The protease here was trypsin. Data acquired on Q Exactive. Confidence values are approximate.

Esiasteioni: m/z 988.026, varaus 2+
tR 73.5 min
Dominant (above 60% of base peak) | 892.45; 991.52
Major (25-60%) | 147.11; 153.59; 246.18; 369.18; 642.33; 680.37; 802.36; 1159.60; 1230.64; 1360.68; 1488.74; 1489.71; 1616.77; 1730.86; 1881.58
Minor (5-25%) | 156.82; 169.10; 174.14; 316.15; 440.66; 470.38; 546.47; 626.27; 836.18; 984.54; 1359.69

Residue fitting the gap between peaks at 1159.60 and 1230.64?
Peak-to-peak difference 71.04; matches alanine (A), residue mass 71.04.

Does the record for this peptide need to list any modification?
Yes, it has cyclisation to pyroglutamate on the N-terminus.

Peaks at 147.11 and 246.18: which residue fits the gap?
The interval measures 99.07 and matches valine (V), residue mass 99.07.

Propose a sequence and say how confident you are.
[-17.0265]-QLLEGRPDVPAAEEQIVK [very strong]

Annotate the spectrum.
147.11 = y1 | 169.10 = internal-PA | 246.18 = y2 | 369.18 = internal-PAAE | 626.27 = internal-PAAEEQ | 680.37 = b6 | 892.45 = b8 | 984.54 = y9 | 991.52 = b9 | 1159.60 = b11 | 1230.64 = b12 | 1359.69 = b13 | 1360.68 = b13 isotope | 1488.74 = b14 | 1616.77 = b15

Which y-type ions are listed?
y1, y2 and y9.

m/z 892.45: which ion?
It is b8 at m/z 892.45: the first 8 residues (QLLEGRPD), charge 1+.